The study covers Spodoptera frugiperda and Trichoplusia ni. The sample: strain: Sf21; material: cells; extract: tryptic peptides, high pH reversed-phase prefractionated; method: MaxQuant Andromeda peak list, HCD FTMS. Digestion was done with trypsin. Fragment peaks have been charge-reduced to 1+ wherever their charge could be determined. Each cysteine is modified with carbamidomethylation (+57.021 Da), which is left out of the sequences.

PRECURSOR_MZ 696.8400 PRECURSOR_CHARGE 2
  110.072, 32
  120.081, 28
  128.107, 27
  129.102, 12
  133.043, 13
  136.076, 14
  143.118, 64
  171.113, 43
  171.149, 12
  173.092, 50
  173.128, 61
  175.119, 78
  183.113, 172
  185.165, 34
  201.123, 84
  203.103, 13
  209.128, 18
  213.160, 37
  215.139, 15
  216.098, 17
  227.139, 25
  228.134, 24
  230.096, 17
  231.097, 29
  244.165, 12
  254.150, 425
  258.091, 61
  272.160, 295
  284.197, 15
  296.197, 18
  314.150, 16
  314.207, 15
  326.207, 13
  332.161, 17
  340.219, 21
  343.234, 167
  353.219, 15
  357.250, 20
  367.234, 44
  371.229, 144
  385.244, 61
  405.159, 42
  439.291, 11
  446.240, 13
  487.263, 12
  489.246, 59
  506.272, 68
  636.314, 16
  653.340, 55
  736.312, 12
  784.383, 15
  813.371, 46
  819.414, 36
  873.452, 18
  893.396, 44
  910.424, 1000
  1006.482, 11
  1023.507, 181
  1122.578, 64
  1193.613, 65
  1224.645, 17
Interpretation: IGTVEEFQGQER [confident, 99%]
Modifications: none
Chemical formula: C59H93N17O22
Theoretical neutral mass: 1391.6681 Da
Mass error: -1.9 ppm
Intensity explained: 33%
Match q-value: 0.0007
Measured neutral mass: 1391.665 Da
Order taken from the database: I1-G2, E5-Q8, G9-E11
Fragment matches:
  110.072, 32 [unknown]
  120.081, 28 [F immonium]
  128.107, 27 [unknown]
  129.102, 12 [unknown]
  133.043, 13 [unknown]
  136.076, 14 [unknown]
  143.118, 64 [a2]
  171.113, 43 [b2]
  171.149, 12 [unknown]
  173.092, 50 [unknown]
  173.128, 61 [unknown]
  175.119, 78 [y1]
  183.113, 172 [unknown]
  185.165, 34 [unknown]
  201.123, 84 [unknown]
  203.103, 13 [unknown]
  209.128, 18 [unknown]
  213.160, 37 [unknown]
  215.139, 15 [unknown]
  216.098, 17 [unknown]
  227.139, 25 [unknown]
  228.134, 24 [unknown]
  230.096, 17 [unknown]
  231.097, 29 [unknown]
  244.165, 12 [a3]
  254.150, 425 [b3-H2O]
  258.091, 61 [unknown]
  272.160, 295 [b3]
  284.197, 15 [unknown]
  296.197, 18 [unknown]
  314.150, 16 [unknown]
  314.207, 15 [unknown]
  326.207, 13 [unknown]
  332.161, 17 [unknown]
  340.219, 21 [unknown]
  343.234, 167 [a4]
  353.219, 15 [b4-H2O]
  357.250, 20 [unknown]
  367.234, 44 [unknown]
  371.229, 144 [b4]
  385.244, 61 [unknown]
  405.159, 42 [unknown]
  439.291, 11 [unknown]
  446.240, 13 [unknown]
  487.263, 12 [unknown]
  489.246, 59 [y4]
  506.272, 68 [unknown]
  636.314, 16 [unknown]
  653.340, 55 [unknown]
  736.312, 12 [unknown]
  784.383, 15 [unknown]
  813.371, 46 [unknown]
  819.414, 36 [unknown]
  873.452, 18 [unknown]
  893.396, 44 [unknown]
  910.424, 1000 [unknown]
  1006.482, 11 [unknown]
  1023.507, 181 [unknown]
  1122.578, 64 [unknown]
  1193.613, 65 [unknown]
  1224.645, 17 [unknown]